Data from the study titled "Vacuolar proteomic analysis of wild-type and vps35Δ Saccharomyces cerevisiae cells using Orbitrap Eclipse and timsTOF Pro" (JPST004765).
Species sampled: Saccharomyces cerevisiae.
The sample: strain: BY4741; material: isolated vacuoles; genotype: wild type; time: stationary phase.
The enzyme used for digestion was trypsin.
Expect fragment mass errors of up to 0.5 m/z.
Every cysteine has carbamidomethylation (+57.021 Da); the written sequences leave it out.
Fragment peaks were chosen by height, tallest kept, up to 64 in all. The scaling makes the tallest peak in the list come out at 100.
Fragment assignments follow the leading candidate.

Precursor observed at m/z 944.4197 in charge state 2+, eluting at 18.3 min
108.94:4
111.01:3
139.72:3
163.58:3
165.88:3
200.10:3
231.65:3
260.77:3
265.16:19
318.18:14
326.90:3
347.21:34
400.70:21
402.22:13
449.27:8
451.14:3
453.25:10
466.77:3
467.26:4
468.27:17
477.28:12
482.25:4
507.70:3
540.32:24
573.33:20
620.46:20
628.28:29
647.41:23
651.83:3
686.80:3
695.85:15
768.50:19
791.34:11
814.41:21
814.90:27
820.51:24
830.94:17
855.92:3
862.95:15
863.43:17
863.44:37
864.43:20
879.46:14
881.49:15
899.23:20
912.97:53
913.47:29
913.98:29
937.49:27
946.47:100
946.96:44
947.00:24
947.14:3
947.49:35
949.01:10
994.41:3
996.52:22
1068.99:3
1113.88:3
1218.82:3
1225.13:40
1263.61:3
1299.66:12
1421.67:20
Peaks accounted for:
318.18 → b3
449.27 → y3-H2O
453.25 → a4
467.26 → y3
540.32 → y9-H2O²⁺
628.28 → b5
768.50 → y6
791.34 → b6
814.41 → y13²⁺
862.95 → y14²⁺
881.49 → y7
996.52 → y8
1421.67 → b12
Candidates, best first:
  YPGYM[Oxidation]YTDLSTIYER (0.90)
Modifications: oxidation on M5
Formula: C86H122N18O28S
Precursor error: -7.8 ppm
Intensity explained: 20%
From protein: V-type proton ATPase subunit B (VMA2, P16140)
Position in protein: 304-318
Neutral mass: 1886.825 Da
Cleavage: one end was not made by the enzyme